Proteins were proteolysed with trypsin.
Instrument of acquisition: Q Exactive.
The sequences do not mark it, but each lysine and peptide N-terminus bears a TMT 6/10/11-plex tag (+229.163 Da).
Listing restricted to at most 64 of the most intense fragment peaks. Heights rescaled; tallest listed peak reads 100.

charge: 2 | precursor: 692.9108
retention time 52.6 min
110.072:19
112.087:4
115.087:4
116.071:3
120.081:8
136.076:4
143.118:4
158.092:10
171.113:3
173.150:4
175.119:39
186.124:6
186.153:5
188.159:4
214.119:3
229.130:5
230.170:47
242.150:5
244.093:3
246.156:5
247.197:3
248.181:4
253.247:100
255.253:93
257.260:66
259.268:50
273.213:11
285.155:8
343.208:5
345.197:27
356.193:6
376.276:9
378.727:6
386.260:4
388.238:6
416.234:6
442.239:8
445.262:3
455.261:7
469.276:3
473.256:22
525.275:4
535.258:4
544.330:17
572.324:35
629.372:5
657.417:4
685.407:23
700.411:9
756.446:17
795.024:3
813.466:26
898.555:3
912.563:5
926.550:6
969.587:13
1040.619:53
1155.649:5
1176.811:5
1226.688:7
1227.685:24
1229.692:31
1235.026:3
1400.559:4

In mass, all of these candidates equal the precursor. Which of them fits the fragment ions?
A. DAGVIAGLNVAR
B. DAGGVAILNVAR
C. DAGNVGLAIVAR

A = DAGVIAGLNVAR. How many b and y ions match? 15 for A, 10 for B and 8 for C.

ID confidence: 0.99
Fragment assignments: immonium R-NH3 = 112.09, y1-NH3 = 158.09, y1 = 175.12, y2-NH3 = 229.13, tag ion = 230.17, internal-IAG = 242.15, y2 = 246.16, internal-GLN = 285.16, b1 = 345.20, internal-AGLN = 356.19, a2 = 388.24, b2 = 416.23, y4-NH3 = 442.24, a3 = 445.26, b3 = 473.26, a4 = 544.33, b4 = 572.32, y6 = 629.37, a5 = 657.42, b5 = 685.41, y7 = 700.41, b6 = 756.45, b7 = 813.47, a8 = 898.56, y9 = 912.56, b8 = 926.55, y10 = 969.59, y11 = 1040.62